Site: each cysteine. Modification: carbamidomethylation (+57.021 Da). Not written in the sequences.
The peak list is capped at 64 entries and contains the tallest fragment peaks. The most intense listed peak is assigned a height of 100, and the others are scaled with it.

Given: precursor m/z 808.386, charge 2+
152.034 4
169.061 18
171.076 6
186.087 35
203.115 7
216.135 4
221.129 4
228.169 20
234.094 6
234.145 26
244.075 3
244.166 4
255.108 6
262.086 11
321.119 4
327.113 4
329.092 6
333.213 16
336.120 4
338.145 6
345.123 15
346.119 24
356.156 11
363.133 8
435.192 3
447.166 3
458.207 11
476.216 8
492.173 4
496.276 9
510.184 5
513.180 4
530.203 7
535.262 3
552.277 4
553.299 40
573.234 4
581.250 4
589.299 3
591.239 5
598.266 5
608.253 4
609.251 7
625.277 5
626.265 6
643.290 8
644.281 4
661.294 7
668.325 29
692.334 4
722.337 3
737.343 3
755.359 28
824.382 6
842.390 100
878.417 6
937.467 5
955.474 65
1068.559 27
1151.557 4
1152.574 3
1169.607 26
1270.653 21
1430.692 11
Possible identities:
1. GQCTTLISSN[+0.9840]GYVSK (high)
Modified residues: deamidation on N10 | Elemental formula: C67H110N18O26S | Monoisotopic mass: 1614.7559 Da | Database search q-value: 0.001 | Neutral mass: 1614.757 Da | Stretches of unproven order: G1-Q2, S14-K15
Fragment matches:
* 169.061 = b2-NH3+
* 186.087 = b2+
* 216.135 = y2-H2O+
* 234.145 = y2+
* 244.075 = int. CT-H2O
* 262.086 = int. CT
* 329.092 = b3-NH3+
* 333.213 = y3+
* 336.120 = int. N[+0.9840]GY
* 345.123 = int. CTT-H2O
* 346.119 = b3+
* 363.133 = int. CTT
* 447.166 = b4+
* 476.216 = int. CTTL
* 496.276 = y4+
* 530.203 = b5-H2O+
* 553.299 = y5+
* 643.290 = b6-H2O+
* 661.294 = b6+
* 668.325 = y6+
* 737.343 = y7-H2O+
* 755.359 = y7+
* 824.382 = y8-H2O+
* 842.390 = y8+
* 937.467 = y9-H2O+
* 955.474 = y9+
* 1068.559 = y10+
* 1152.574 = y11-NH3+
* 1169.607 = y11+
* 1270.653 = y12+
* 1430.692 = y13+

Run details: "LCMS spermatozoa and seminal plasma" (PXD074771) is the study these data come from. The sample comes from Equus caballus. Conditions of this sample: material: seminal plasma. Digestion: trypsin. Measured on Q Exactive HF (HCD).